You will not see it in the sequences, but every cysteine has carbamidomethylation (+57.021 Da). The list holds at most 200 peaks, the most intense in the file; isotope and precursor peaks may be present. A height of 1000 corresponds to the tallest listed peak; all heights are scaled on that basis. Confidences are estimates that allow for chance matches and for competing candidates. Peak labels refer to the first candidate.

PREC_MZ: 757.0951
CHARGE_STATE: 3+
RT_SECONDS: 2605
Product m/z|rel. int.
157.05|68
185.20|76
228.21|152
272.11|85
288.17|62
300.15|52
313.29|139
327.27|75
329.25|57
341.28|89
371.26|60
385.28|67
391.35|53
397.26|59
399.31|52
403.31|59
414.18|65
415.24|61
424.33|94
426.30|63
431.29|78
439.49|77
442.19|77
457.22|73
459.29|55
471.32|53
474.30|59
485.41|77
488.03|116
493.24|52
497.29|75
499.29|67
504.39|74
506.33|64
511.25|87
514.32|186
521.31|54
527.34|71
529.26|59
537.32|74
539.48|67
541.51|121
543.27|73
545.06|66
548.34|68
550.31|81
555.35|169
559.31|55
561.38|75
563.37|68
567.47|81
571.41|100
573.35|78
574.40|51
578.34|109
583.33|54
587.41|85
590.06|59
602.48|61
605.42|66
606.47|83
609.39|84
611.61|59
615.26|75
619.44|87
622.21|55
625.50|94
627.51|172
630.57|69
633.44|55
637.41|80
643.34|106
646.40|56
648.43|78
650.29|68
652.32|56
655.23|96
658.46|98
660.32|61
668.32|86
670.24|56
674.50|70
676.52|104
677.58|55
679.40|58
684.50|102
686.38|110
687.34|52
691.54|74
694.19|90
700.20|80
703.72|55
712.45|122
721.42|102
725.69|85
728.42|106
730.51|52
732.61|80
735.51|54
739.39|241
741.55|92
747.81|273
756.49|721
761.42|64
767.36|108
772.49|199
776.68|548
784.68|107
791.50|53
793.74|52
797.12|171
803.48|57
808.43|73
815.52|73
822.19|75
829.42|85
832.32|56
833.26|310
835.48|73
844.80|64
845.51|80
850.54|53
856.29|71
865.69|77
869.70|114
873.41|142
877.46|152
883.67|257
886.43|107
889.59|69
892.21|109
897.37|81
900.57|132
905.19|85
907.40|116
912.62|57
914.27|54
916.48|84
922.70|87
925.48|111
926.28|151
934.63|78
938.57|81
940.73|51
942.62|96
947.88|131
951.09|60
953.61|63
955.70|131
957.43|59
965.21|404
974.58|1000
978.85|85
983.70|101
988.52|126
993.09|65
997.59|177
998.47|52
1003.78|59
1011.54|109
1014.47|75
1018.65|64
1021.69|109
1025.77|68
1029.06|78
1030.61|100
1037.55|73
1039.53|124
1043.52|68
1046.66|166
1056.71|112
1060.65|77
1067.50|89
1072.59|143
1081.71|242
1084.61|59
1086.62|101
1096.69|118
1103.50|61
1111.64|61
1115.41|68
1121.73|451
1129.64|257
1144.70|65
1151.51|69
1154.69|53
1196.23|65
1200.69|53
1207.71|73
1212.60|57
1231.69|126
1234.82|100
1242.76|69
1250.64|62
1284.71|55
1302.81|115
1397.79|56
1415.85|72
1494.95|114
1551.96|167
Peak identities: y(4) = 514.32; y(5) +L = 627.51; y(7) +HL = 877.46; y(8) +P = 974.58; y(8)^2 = 488.03; y(9) +F = 1121.73; y(10) +L = 1234.82; y(11) +Y = 1397.79; y(12) +P = 1494.95; y(13) +G = 1551.96; y(13)^2 = 776.68; y(14)^2 +I = 833.26; y(15)^2 +T = 883.67; y(16)^2 +Y = 965.21; y(17)^2 +I = 1021.69; b(3) +VGA = 228.21; b(4) +I = 341.28; b(5) +Y = 504.39; b(6) +T = 605.42; y(3)-H2O = 399.31; b(6)-H2O = 587.41; b(16)-H2O^2 = 869.70; a(4) = 313.29
Candidates:
  VGAIYTIGPYLFPHLLPELR (99%)
Modified residues: none | Theoretical neutral mass: 2268.2671 Da | Share of listed intensity explained: 24% | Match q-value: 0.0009 | Neutral mass: 2268.263 Da | Order not fixed by the main ion series: V1-A3, H14-L15, P17-R20

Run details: The digest was prepared with trypsin. The peptides were measured on Orbitrap Fusion Lumos. The fragment scans are low resolution (about ±0.5 m/z).